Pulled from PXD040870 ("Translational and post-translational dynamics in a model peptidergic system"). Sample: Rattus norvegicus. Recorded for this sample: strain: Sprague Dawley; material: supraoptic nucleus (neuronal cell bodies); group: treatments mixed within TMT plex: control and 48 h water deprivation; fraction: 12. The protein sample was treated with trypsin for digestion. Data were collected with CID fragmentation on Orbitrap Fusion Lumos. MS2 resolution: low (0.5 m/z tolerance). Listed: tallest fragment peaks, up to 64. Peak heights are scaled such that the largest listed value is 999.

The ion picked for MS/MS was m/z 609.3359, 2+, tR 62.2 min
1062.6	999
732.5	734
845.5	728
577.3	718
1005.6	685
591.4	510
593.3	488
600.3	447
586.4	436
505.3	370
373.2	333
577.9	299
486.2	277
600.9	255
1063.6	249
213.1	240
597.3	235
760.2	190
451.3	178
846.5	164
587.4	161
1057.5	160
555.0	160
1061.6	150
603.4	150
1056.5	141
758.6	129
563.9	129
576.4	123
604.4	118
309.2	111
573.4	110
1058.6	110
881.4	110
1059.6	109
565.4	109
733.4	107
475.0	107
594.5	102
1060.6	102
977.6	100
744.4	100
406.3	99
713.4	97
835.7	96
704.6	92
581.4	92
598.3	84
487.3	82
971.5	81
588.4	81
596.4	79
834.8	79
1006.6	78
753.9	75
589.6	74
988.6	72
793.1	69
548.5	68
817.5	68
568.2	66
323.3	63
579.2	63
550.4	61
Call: [+304.2071]-TVVQLC[+57.0215]GH
How sure: 99%
Modified residues: a TMTpro tag on the N-terminus and carbamidomethylation on C6 | Theoretical neutral mass: 1216.6559 Da | Precursor mass error: +1.1 ppm | Matched intensity: 55% | Bond coverage: 7 of 7 | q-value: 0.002 | Measured neutral mass: 1216.657 Da
Peak assignments:
213.1 y2
373.2 y3
406.3 b1
486.2 y4
505.3 b2
576.4 a3
586.4 b3-H2O
587.4 b3-H2O isotope
596.4 y5-H2O
597.3 y5-NH3
598.3 y5-NH3 isotope
600.3 precursor-H2O 2+
604.4 b3
713.4 y6
732.5 b4
733.4 b4 isotope
817.5 a5
845.5 b5
846.5 b5 isotope
977.6 a6
988.6 b6-NH3
1005.6 b6
1006.6 b6 isotope
1062.6 b7
1063.6 b7 isotope